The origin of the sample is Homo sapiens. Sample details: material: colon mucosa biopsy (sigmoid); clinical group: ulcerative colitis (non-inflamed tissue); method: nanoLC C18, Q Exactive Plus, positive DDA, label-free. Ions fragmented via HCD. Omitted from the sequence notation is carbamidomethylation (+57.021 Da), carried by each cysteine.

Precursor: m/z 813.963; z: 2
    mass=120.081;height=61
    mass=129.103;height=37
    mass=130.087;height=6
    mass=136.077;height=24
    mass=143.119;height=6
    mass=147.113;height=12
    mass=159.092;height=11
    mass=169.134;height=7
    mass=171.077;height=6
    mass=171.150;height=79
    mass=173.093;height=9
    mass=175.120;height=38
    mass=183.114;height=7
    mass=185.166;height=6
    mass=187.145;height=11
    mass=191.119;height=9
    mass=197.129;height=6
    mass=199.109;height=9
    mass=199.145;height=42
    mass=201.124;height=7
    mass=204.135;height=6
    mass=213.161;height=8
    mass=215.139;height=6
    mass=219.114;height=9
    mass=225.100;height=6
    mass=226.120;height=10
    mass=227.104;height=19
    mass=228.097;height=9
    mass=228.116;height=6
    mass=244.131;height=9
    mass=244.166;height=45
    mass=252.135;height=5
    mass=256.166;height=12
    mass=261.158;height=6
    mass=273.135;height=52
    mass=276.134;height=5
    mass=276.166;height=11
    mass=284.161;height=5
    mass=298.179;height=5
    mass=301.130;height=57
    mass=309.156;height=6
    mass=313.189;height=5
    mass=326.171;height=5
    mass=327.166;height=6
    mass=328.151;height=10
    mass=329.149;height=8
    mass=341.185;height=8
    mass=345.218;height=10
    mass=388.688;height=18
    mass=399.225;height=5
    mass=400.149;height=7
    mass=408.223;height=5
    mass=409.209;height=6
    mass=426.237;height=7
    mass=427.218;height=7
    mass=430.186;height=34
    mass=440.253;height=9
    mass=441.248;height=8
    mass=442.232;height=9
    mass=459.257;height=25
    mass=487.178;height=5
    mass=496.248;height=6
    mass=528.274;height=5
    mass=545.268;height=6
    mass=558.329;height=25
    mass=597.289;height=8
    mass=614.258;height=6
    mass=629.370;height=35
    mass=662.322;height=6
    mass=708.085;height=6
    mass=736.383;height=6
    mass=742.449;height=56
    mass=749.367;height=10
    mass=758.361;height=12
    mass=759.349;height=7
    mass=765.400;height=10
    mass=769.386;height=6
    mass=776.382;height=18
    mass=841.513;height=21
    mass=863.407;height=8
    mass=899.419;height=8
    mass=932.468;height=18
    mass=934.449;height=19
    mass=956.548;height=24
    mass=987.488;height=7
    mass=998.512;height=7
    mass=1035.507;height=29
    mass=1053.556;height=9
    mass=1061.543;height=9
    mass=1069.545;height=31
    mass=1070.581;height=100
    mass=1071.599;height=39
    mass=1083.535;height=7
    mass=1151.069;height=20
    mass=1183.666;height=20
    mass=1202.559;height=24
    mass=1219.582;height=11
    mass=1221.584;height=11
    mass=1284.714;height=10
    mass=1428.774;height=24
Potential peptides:
#1 VVGSTINDVLAVNTPK [99%]
Calculated mass: 1625.8988 Da | Backbone bonds with an ion: 14 of 15
Fragment annotation: y1 147.113 | y2 244.166 | y3 345.218 | y4 459.257 | y5 558.329 | y6 629.370 | y7 742.449 | y8 841.513 | y9 956.548 | y10 1070.581 | y11 1183.666 | y12 1284.714 | y14 1428.774 | b2 199.145 | b3 256.166 | y1-H2O 129.103 | y1-NH3 130.087 | y4-H2O 441.248 | y4-NH3 442.232 | y10-NH3 1053.556 | b5-H2O 426.237 | b8-NH3 769.386 | a2 171.150 | int. VGS-H2O 226.120 | int. VGS 244.131 | int. NDV 329.149 | int. DVLA 399.225